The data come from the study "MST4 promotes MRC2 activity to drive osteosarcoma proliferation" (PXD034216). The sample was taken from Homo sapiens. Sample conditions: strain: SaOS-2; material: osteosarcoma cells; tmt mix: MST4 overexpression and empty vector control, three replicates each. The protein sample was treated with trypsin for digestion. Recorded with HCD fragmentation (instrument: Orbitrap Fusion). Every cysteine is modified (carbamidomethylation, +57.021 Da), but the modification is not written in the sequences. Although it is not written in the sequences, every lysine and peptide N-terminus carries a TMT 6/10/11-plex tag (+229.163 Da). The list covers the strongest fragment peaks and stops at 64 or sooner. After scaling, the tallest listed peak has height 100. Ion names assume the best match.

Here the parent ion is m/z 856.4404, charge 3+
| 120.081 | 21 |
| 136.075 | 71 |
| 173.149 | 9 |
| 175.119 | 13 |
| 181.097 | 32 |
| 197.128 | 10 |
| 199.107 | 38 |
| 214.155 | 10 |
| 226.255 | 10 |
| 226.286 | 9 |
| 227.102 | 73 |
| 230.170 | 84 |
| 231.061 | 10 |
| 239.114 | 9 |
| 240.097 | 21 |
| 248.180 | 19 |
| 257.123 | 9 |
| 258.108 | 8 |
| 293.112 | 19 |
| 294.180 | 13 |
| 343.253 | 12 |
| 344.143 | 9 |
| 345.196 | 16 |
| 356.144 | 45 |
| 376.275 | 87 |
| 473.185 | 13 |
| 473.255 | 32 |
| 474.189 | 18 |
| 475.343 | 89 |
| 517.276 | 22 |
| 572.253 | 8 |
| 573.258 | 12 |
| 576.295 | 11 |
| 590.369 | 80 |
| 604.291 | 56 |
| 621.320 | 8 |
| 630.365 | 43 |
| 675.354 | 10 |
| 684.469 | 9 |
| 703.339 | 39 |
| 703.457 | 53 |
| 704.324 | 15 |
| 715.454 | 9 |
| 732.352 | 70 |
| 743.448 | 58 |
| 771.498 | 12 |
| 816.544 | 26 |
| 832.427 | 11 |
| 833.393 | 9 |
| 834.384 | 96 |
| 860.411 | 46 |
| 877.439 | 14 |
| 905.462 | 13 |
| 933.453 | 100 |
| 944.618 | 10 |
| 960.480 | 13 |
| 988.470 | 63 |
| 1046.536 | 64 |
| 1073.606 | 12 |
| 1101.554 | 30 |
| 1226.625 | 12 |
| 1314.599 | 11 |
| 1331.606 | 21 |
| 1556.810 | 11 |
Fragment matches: 376.275 y1, 475.343 y2, 590.369 y3, 703.457 y4, 816.544 y5, 345.196 b1, 473.255 b2, 604.291 b3, 732.352 b4, 860.411 b5, 988.470 b6, 1101.554 b7, 1331.606 b9, 576.295 a3, 960.480 a6, 231.061 internal N(+0.98)D, 240.097 internal EQ-H2O, 257.123 internal QQ, 258.108 internal EQ, 293.112 internal YE, 344.143 internal LN(+0.98)D, 136.075 imm(Y), 230.170 intact tag
Top candidate: DQMQQQLN(+0.98)DYEQLLDVK [0.95]
Chemical formula: C105[13C]8H181N25[15N]2O38S
Theoretical neutral mass: 2566.2991 Da
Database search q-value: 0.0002
Measured neutral mass: 2566.299 Da
Residues whose order the peaks leave open: N8-D9, Y10-Q12